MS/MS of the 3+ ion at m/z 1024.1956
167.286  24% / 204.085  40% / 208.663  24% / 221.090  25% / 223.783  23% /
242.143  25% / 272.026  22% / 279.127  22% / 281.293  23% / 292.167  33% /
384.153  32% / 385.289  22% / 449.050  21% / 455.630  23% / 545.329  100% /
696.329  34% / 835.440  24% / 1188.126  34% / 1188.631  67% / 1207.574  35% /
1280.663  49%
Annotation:
m/z 545.33: y5
m/z 1188.13: y23^2
m/z 221.09: b2
m/z 384.15: b3
m/z 696.33: b6
m/z 1188.63: y23^2 isotope
Best hit: YGYKPSPPNGC[+57.0215]GSPLFGVHLNIGIPSLTK
Probability correct: 0.60
Also possible: other [0.40]

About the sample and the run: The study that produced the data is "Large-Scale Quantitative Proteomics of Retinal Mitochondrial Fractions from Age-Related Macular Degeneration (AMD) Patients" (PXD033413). Sample: Homo sapiens. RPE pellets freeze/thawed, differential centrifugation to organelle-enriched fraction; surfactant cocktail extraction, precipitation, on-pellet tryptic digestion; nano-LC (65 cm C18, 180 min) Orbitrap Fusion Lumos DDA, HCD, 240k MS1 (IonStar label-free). Protein cleavage by trypsin. The spectra were recorded on Orbitrap Fusion Lumos.